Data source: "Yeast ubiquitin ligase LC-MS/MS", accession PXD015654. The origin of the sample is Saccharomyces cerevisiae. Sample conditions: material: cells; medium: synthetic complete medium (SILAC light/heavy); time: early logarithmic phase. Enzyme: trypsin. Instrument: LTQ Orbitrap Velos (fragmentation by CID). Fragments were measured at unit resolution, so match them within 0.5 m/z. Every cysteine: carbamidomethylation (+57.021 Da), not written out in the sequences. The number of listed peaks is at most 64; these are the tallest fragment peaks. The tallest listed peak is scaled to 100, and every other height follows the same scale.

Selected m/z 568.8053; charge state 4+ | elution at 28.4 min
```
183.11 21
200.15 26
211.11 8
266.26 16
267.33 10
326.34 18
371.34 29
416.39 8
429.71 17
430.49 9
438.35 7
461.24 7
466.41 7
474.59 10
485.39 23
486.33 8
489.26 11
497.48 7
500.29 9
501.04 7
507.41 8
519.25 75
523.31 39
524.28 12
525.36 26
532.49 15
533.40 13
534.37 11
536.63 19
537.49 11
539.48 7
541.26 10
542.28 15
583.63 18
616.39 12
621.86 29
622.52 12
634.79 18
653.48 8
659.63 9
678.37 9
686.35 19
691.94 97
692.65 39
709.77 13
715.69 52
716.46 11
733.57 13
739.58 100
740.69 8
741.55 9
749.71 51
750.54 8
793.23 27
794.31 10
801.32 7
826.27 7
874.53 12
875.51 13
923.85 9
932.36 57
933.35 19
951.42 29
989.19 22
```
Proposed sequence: KAPIDYSPSRPLPNNHNPVR - very high
Calculated mass: 2271.1872 Da; Precursor error: +2.1 ppm; Explained intensity: 44%; Bonds covered: 10 of 19; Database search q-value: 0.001; Protein: Probable serine/threonine-protein kinase RTK1 (RTK1, Q12100); Residues: 110-129; Residues the ladder does not order: P8-N15, P18-R20
Marked peaks: 183.11 is b2-NH3+; 200.15 is b2+; 371.34 is y3+; 485.39 is y4+; 486.33 is y4+ M+1; 497.48 is a5+; 500.29 is y13+++; 507.41 is b5-H2O+; 525.36 is b5+; 583.63 is y15+++; 621.86 is y16+++; 622.52 is y5+; 659.63 is y17+++; 691.94 is y18+++ or y12-H2O++; 715.69 is y19+++; 749.71 is y13++; 793.23 is y14++; 826.27 is b15++; 874.53 is y15++; 932.36 is y16++; 951.42 is b17++